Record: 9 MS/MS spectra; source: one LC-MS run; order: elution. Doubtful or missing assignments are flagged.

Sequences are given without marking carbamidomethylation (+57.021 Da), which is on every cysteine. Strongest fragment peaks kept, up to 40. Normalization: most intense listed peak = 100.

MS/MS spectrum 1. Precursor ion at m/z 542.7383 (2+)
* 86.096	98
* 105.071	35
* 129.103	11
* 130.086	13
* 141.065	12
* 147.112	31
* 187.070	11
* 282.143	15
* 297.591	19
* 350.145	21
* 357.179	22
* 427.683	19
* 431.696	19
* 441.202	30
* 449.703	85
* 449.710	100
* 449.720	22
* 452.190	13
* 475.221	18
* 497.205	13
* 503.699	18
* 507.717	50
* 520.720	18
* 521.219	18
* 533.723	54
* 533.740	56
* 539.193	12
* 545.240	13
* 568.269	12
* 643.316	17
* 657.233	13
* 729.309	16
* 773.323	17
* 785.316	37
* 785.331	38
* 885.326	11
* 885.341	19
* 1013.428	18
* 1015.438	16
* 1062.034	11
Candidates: no peptide assigned

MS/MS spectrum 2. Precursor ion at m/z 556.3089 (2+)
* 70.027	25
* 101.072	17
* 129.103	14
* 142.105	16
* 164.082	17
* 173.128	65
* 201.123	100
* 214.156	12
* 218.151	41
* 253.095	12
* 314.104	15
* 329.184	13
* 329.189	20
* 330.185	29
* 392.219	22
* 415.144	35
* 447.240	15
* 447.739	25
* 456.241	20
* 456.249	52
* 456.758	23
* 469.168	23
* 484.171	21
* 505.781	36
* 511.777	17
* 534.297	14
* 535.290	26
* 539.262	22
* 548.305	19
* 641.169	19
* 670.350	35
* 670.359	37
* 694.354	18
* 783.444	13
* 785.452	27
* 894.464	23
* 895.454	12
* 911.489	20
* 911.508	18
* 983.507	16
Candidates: {"TVQIHDITGK": 0.99}
Fragment ions: 201.123 -> b2, 173.128 -> a2, 456.249 -> y8++, 505.781 -> y9++, 670.350 -> y6, 447.739 -> y8-NH3++, 894.464 -> y8-NH3, 392.219 -> y7++, 911.489 -> y8, 694.354 -> b6, 447.240 -> y8-H2O++, 129.103 -> y1-H2O, 329.184 -> b3, 783.444 -> y7

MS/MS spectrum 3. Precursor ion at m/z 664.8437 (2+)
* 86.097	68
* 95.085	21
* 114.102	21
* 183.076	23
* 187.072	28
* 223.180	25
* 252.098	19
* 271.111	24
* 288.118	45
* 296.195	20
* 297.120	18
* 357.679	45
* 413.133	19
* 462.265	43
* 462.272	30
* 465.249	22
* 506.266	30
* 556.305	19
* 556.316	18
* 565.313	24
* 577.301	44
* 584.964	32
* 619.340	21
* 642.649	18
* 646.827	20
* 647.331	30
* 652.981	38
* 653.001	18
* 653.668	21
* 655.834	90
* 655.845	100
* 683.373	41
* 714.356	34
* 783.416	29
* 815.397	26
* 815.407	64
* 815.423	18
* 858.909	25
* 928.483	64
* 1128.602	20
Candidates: {"EASILTHDSSIR": 0.99}
Fragment ions: 655.834 -> prec-H2O++, 86.097 -> L/I immonium, 928.483 -> y8, 288.118 -> b3, 357.679 -> y6++, 577.301 -> y5, 462.265 -> y4, 714.356 -> y6, 815.397 -> y7, 183.076 -> b2-H2O, 1128.602 -> y10

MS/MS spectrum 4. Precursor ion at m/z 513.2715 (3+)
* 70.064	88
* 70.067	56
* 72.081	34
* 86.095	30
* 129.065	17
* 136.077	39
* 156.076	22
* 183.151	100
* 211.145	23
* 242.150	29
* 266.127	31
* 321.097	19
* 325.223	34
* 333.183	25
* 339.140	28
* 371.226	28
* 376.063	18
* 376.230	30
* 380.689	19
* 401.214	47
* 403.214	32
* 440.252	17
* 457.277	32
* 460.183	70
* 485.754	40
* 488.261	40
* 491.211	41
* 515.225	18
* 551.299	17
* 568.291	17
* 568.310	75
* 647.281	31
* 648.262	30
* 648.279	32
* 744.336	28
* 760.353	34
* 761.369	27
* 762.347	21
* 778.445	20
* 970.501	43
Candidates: {"SPVGVQPILNEHTF": 0.85, "another sequence or form": 0.15}
Fragment ions: 70.064 -> P immonium, 568.310 -> b6, 970.501 -> y8, 485.754 -> y8++, 72.081 -> V immonium, 647.281 -> y5, 86.095 -> L/I immonium, 778.445 -> b8, 380.689 -> y6++, 515.225 -> y4-H2O, 440.252 -> b5

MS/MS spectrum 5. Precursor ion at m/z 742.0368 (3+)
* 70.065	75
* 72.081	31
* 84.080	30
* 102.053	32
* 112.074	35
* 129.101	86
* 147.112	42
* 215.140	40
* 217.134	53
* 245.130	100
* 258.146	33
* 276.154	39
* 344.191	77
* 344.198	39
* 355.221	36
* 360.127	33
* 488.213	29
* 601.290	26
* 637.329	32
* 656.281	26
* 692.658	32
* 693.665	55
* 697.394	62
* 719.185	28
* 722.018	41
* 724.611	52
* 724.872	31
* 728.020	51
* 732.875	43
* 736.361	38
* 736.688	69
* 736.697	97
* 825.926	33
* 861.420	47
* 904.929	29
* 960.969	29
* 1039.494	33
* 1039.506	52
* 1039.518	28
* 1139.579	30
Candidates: {"LREQLGPVTQEFWDNLEK with a sodium ion in place of a proton (+21.982 Da); the site is not settled": 0.40, "another sequence or form": 0.60}
Fragment ions: 736.697 -> prec-NH3+++ isotope, 129.101 -> y1-H2O, 70.065 -> P immonium, 697.394 -> b6, 1039.506 -> b17++, 861.420 -> b14++, 147.112 -> y1, 276.154 -> y2, 736.361 -> prec-NH3+++, 258.146 -> y2-H2O, 637.329 -> b11++, 102.053 -> E immonium, 72.081 -> V immonium, 84.080 -> K-NH3 immonium, 904.929 -> y15-NH3++, 601.290 -> y5-NH3

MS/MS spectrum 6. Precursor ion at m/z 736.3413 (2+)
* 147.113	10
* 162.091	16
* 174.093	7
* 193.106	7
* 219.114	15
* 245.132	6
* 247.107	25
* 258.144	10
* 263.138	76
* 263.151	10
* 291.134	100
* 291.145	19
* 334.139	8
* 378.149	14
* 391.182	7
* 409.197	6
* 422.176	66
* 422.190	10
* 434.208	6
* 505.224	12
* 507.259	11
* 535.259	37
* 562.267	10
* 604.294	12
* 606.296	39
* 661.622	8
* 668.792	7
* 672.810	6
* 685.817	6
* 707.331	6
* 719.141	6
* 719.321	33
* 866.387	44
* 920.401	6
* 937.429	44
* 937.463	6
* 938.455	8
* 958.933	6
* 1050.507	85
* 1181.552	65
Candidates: {"[+26.0157]-TYMLAFDVNDEK": 0.90}
Fragment ions: 291.134 -> b2, 1050.507 -> y9, 263.138 -> a2, 422.176 -> b3, 1181.552 -> y10, 937.429 -> y8, 866.387 -> y7, 606.296 -> b5, 535.259 -> b4, 719.321 -> y6, 219.114 -> internal-AF, 604.294 -> y5, 505.224 -> y4, 258.144 -> y2-H2O, 147.113 -> y1, 334.139 -> internal-AFD, 391.182 -> y3, 245.132 -> internal-ML, 672.810 -> y11++, 920.401 -> y8-NH3

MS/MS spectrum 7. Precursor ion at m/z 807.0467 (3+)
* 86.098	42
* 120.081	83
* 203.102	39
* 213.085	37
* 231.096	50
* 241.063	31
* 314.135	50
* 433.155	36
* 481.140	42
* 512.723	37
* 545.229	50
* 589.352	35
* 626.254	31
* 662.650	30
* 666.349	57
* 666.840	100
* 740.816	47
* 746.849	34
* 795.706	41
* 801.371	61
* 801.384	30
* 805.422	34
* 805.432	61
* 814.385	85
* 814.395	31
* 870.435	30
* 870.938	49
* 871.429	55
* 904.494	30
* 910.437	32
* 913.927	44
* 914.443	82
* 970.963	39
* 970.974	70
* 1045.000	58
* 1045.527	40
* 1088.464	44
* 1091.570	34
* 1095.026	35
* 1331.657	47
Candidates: none found

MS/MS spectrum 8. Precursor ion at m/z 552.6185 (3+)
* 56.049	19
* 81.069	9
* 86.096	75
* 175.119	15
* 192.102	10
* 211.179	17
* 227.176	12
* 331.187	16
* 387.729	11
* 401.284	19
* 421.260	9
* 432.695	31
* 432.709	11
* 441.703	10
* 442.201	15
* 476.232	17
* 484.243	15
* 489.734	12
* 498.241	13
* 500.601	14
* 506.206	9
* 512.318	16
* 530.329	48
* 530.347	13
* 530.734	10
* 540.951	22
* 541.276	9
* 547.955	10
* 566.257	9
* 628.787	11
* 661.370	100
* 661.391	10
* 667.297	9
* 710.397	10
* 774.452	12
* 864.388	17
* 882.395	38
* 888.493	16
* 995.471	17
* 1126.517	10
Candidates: {"[+26.0157]-DSHSLTTNIMEILR": 0.45, "another sequence or form": 0.55}
Fragment ions: 661.370 -> y5, 86.096 -> L/I immonium, 530.329 -> y4, 882.395 -> b8, 432.695 -> b8-H2O++, 401.284 -> y3, 864.388 -> b8-H2O, 995.471 -> b9, 888.493 -> y7, 331.187 -> y5++, 512.318 -> y4-H2O, 175.119 -> y1, 498.241 -> b9++, 774.452 -> y6, 489.734 -> b9-NH3++, 227.176 -> internal-IL, 387.729 -> y6++, 441.703 -> b8++, 1126.517 -> b10, 566.257 -> b5, 667.297 -> b6

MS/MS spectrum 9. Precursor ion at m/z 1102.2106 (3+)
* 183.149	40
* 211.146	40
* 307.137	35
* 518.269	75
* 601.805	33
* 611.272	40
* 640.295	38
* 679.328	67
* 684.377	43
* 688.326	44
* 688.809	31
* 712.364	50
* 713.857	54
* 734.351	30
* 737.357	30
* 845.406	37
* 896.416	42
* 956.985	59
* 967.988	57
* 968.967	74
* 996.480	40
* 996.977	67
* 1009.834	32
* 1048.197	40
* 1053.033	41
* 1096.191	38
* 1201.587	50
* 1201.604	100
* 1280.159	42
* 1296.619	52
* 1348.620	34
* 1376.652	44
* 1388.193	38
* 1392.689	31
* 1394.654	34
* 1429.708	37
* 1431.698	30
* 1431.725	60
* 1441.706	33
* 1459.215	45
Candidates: {"QDSLSSQNQLGVLPLSWDIPELVNMGQWK and a sodium ion in place of a proton (+21.982 Da), position not fixed by the fragments": 0.40, "another sequence or form": 0.60}
Fragment ions: 1201.604 -> y10, 518.269 -> y4, 956.985 -> y16++, 712.364 -> internal-PLSWDI, 1096.191 -> prec-H2O+++, 845.406 -> y7-NH3, 1429.708 -> y12, 1392.689 -> b13

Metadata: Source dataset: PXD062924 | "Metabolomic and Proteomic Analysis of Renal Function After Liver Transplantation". The sample derives from Homo sapiens. Serum digested with EasyPep kit; pooled serum depleted of HSA/immunoglobulin; reversed-phase AdvanceBio peptide mapping column, 0.1% formic acid/acetonitrile 51 min gradient; Agilent Q-TOF 6546, positive ESI, iterative MS/MS on pooled sample. The sample: run type: pooled QC; method: iterative MS/MS, 8 µl injection, HSA/immunoglobulin depleted. Proteolytic enzyme: trypsin. Peptide fragmentation: CID.